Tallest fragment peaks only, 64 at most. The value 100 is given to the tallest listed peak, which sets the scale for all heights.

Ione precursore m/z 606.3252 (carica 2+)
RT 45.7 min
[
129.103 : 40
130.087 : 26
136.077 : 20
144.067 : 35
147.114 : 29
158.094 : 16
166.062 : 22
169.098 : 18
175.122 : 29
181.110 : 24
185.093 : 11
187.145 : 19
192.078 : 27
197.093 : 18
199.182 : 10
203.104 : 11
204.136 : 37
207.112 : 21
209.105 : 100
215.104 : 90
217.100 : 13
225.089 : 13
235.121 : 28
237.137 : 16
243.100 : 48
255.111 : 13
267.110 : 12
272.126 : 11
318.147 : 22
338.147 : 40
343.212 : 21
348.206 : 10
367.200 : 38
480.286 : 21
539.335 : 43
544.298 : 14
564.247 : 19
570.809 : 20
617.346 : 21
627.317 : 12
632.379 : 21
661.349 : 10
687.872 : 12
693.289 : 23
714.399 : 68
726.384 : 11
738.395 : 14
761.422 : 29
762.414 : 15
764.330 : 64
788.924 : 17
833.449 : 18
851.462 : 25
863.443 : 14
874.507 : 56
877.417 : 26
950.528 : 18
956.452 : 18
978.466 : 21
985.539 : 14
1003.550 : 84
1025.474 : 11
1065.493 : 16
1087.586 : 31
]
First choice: AHELETTLAAR
Match probability: 99%
Modified residues: none
Elemental formula: C51H86N16O18
Monoisotopic mass: 1210.6306 Da
Bond coverage: 6 of 10
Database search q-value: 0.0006
Precursor neutral mass: 1210.636 Da
Residues whose order the peaks leave open: T6-A10
Identified fragments: y1-NH3 (158.094), y1 (175.122), a2 (181.110), b2 (209.105), b3 (338.147), y10++ (570.809), y6 (632.379), y7 (761.422), y8 (874.507), y9-H2O (985.539), y9 (1003.550)

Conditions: The sample derives from Bombyx mori. Sample details: material: whole animal; time: egg, freshly laid (white); stage: egg. The digestion used trypsin. Tandem mass spectra were obtained on Orbitrap Exploris 480 by means of HCD fragmentation.